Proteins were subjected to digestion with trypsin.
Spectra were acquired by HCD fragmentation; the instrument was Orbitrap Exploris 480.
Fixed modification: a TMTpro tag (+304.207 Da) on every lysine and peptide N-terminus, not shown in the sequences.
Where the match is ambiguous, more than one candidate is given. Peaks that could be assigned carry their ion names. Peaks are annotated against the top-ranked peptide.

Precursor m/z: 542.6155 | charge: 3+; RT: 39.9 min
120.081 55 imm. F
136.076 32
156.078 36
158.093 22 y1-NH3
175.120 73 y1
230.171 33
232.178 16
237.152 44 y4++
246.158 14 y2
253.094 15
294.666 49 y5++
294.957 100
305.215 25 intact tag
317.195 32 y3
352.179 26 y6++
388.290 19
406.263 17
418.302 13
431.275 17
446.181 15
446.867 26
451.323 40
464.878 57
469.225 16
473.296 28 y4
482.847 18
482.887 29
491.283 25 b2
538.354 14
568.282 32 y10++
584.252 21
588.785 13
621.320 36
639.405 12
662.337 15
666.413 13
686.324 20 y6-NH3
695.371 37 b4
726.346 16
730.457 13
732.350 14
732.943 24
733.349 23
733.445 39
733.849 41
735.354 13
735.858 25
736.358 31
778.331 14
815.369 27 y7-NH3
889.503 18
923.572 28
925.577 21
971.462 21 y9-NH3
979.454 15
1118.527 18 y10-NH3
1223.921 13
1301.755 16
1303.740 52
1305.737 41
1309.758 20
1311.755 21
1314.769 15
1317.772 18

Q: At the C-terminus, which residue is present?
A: Arginine, i.e. R.

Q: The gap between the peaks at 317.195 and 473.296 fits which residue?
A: Delta = 156.101; match: arginine (R) (residue mass 156.101).

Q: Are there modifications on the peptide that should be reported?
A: No, none.

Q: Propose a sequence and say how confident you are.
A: GEFGVEDDRAAR - 99%

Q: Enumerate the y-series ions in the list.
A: y1, y2, y3, y4, y5, y6 and y10.

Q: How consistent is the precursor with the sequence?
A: The theoretical value, m/z 542.6116, yields a relative error of +7.2 ppm.